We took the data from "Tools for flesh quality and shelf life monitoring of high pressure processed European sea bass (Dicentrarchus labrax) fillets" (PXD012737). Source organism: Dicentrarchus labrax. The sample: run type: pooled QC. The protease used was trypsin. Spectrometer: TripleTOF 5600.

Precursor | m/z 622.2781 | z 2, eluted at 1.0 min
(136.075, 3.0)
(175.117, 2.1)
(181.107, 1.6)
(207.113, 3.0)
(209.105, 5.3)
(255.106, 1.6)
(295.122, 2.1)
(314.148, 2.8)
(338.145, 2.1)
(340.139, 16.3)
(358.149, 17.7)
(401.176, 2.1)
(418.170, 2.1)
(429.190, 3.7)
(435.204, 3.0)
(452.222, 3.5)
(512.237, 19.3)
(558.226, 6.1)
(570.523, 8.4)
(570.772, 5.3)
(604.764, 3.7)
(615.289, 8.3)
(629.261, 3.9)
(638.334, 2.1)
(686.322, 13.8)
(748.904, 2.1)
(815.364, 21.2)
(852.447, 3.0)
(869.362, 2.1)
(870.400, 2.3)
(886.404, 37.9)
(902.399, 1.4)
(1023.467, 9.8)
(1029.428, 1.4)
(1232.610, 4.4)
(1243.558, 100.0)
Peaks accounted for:
- 136.075: immonium Y
- 175.117: y1
- 338.145: internal HAE
- 340.139: b3-H2O
- 358.149: b3
- 429.190: b4
- 435.204: y3-NH3
- 452.222: y3
- 512.237: y8^2
- 558.226: b5
- 615.289: y4
- 629.261: b6
- 686.322: y5
- 815.364: y6
- 869.362: y7-NH3
- 886.404: y7
- 1023.467: y8
Assignment: GYHAEAYYNR
How sure: almost certain, 99%
Modified residues: none; Formula: C56H74N16O17; Mass error: -0.1 ppm; Matched intensity: 53%